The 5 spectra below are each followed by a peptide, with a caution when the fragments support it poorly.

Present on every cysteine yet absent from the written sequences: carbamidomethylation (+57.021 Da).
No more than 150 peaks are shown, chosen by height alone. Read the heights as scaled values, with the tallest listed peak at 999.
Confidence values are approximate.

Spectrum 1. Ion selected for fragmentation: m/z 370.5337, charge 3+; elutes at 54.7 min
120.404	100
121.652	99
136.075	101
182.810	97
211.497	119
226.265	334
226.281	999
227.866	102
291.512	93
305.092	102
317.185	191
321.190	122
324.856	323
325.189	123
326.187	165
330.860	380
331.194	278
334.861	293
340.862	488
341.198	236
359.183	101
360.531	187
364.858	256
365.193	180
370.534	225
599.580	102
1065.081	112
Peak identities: nothing assigned
Assignment: none found

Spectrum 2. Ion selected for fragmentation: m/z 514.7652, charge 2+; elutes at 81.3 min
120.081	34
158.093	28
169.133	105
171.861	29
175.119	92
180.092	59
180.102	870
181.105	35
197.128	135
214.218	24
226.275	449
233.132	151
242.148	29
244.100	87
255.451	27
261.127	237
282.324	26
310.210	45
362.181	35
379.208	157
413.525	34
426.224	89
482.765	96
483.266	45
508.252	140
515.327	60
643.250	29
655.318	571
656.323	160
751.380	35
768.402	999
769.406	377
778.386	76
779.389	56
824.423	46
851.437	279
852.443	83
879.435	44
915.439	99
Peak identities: nothing assigned
Assignment: unknown

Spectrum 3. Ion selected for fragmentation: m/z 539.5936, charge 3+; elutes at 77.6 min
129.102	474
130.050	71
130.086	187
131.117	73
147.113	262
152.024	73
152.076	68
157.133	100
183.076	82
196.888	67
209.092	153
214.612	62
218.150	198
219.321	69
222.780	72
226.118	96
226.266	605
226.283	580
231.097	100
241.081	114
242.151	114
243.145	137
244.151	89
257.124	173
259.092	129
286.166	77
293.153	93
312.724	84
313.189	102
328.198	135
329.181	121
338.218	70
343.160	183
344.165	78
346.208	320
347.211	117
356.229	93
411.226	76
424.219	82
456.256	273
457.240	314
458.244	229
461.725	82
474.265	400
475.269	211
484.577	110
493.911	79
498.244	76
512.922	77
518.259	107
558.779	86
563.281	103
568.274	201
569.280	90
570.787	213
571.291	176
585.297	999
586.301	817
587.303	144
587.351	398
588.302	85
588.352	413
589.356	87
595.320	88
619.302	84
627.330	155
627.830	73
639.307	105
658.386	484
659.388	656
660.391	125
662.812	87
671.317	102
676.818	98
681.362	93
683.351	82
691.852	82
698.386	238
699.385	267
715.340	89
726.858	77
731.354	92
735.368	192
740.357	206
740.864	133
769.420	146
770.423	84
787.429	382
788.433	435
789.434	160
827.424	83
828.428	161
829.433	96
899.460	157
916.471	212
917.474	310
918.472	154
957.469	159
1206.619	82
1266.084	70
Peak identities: nothing assigned
Assignment: not identified

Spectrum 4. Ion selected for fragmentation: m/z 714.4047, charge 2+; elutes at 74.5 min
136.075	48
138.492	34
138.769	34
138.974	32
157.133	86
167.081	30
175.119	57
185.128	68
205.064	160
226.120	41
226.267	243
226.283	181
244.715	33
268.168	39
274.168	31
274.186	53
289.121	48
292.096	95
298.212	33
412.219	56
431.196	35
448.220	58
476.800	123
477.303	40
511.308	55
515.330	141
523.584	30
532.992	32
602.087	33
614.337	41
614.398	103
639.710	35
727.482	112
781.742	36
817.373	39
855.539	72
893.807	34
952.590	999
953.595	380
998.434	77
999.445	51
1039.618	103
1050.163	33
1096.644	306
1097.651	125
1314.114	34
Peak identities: nothing assigned
Assignment: unidentified

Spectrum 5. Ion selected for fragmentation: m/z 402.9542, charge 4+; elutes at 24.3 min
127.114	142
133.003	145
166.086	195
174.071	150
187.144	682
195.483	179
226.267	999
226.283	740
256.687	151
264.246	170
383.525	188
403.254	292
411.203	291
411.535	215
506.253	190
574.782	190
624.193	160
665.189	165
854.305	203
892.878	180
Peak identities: nothing assigned
Assignment: no peptide assigned

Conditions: Species listed for the study: Synechocystis sp. PCC 6803 and Chlamydomonas reinhardtii. Proteins were digested with trypsin. Fragmented using HCD.